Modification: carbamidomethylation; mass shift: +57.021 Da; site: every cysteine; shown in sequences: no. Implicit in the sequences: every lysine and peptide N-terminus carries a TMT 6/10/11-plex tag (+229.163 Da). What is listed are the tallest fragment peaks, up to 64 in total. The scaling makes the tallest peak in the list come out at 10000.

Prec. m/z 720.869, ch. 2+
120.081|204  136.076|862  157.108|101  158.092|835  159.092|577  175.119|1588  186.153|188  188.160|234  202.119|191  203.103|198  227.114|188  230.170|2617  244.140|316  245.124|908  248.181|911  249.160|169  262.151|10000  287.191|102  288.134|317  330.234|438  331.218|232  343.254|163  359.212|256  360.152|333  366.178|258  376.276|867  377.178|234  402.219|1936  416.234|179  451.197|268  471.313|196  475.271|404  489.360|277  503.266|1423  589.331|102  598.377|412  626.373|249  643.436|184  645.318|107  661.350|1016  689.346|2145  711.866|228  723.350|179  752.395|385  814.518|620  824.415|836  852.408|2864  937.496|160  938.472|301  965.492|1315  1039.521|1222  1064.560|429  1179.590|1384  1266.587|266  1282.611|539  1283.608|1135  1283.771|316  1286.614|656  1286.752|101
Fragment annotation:
mz,ion
175.119,y1
262.151,y2
377.178,y3
589.331,y5
752.395,y6
938.472,y7
1039.521,y8
287.191,b1
402.219,b2
503.266,b3
689.346,b4
852.408,b5
965.492,b6
1064.560,b7
1179.590,b8
157.108,y1-H2O
158.092,y1-NH3
244.140,y2-H2O
245.124,y2-NH3
360.152,y3-NH3
475.271,a3
661.350,a4
824.415,a5
937.496,a6
711.866,parent-H2O²⁺
288.134,internal-TW
451.197,internal-TWY
136.076,imm. Y
159.092,imm. W
230.170,cleaved tag
Top hit: GDTWYLVDSR
Reliability: secure
Mods: only the fixed ones; Calculated monoisotopic mass: 1439.7248 Da; Bonds covered: 9 of 9; Protein match: Ubiquitin carboxyl-terminal hydrolase 15 (USP15, Q9Y4E8); Precursor neutral mass: 1439.723 Da; Order taken from the database: none

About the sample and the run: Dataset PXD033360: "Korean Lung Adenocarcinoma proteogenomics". Sample organism: Homo sapiens. Recorded for this sample: material: lung tissue; clinical group: never-smoker lung adenocarcinoma without EGFR or ALK alteration; extract: tryptic peptides, high-pH reversed-phase fraction, global proteome; fraction: 12. Peptides were produced with trypsin as the protease. MS instrument: Q Exactive | fragmentation: HCD.